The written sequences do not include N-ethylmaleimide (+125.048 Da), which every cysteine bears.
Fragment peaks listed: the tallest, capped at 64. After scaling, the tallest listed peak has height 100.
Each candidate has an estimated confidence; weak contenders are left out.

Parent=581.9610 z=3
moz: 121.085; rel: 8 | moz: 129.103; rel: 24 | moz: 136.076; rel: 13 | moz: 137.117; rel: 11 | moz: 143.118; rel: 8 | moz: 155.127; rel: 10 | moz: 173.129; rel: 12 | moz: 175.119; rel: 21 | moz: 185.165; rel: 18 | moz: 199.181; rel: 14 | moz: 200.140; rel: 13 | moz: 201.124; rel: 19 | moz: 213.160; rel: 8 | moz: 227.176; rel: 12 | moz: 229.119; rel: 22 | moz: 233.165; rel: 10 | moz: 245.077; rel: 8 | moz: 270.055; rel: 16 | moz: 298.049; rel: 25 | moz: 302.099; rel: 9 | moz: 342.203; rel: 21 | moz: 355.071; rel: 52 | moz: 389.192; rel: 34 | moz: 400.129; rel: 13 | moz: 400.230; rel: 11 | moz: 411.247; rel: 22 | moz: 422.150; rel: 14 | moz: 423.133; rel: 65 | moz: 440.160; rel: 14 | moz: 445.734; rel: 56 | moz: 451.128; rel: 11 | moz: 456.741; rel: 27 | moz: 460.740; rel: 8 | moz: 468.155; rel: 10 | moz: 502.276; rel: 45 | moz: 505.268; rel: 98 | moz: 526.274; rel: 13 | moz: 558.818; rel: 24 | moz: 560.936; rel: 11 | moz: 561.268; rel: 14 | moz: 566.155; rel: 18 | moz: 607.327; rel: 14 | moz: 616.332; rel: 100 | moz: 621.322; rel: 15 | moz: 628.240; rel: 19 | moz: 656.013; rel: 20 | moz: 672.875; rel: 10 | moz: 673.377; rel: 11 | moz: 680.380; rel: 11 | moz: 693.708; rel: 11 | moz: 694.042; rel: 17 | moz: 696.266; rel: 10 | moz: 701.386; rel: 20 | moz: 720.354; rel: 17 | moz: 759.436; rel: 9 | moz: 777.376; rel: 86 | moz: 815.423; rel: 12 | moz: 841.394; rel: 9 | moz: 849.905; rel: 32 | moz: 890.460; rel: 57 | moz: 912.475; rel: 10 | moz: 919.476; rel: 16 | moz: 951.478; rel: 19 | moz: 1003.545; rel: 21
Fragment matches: y1 at 175.119; int(II-CO) at 199.181; int(ID-CO) at 201.124; int(II) at 227.176; int(ID) at 229.119; int(IDI) at 342.203; y7(2+) at 389.192; b3 at 400.129; y3 at 411.247; y8(2+) at 445.734; y9(2+) at 502.276; y4 at 526.274; y10(2+) at 558.818; y11-H2O(2+) at 607.327; y11(2+) at 616.332; b5 at 628.240; y12(2+) at 672.875; y12(2+)+i at 673.377; y13(2+) at 701.386; y6 at 720.354; y7 at 777.376; y8 at 890.460; y9 at 1003.545
Match: CNGIDIILGGHDHVR
Match confidence: confident
Could also be: nothing close
Modifications: only the fixed ones | Formula: C74H118N24O23S | Precursor error: +5.1 ppm | Intensity explained: 48% | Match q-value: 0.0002 | From protein: Uncharacterized protein, isoform C (Dmel\CG11883, A8DY95) | Location: 408-422 | Species: Drosophila melanogaster

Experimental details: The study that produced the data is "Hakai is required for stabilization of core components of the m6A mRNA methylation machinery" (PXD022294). The biological material was derived from Drosophila melanogaster. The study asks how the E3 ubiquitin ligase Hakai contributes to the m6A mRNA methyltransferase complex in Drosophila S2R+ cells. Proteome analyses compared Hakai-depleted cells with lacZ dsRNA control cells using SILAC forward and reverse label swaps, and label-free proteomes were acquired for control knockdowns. Sample details: strain: S2R+; material: cells; silac mix: Hakai knockdown (heavy) vs lacZ control knockdown (light), forward. Digest: trypsin. The mass spectrometer used was Q Exactive Plus, with HCD as the fragmentation method.